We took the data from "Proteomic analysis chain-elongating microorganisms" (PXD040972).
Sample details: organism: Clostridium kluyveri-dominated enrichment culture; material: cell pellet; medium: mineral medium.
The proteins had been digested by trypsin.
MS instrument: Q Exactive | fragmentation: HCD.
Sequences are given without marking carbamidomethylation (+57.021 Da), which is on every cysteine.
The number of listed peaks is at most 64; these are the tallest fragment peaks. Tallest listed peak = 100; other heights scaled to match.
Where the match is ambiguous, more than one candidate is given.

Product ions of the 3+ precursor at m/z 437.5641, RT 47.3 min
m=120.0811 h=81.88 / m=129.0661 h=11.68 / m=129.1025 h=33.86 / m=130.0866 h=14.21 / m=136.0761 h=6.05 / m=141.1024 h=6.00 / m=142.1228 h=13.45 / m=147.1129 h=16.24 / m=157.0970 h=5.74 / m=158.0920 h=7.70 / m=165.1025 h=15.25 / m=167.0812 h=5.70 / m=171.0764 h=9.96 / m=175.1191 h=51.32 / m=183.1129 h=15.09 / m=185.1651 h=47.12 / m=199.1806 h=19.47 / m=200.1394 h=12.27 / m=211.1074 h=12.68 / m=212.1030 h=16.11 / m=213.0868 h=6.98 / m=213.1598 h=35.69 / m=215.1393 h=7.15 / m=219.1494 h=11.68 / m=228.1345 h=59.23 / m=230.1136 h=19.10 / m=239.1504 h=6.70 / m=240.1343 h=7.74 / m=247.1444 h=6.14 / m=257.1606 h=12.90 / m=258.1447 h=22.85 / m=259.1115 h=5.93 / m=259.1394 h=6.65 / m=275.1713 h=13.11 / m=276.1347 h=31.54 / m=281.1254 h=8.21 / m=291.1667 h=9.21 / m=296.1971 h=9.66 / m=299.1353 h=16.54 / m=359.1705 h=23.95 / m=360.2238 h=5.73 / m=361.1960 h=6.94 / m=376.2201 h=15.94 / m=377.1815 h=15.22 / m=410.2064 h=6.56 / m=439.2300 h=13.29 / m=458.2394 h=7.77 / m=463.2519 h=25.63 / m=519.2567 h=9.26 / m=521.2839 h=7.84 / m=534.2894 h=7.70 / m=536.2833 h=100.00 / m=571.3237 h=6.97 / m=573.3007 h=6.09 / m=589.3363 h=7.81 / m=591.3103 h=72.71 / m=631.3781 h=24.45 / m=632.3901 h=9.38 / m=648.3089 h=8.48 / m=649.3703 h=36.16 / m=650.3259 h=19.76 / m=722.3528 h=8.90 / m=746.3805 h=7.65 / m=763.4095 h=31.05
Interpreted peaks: 147.1129 y1, 275.1713 y2, 376.2201 y3, 463.2519 y4, 534.2894 y5, 591.3103 y6, 722.3528 y7, 213.1598 b2, 589.3363 b5, 129.1025 y1-H2O, 130.0866 y1-NH3, 257.1606 y2-H2O, 258.1447 y2-NH3, 573.3007 y6-H2O, 571.3237 b5-H2O, 185.1651 a2, 359.1705 internal FQT-H2O, 377.1815 internal FQT, 120.0811 F immonium
Putative peptide: IVFQTMGASTQK (0.99)
PTMs: none; Formula: C57H95N15O18S; Calculated monoisotopic mass: 1309.6700 Da; Matched intensity: 40%; Backbone bonds with an ion: 8 of 11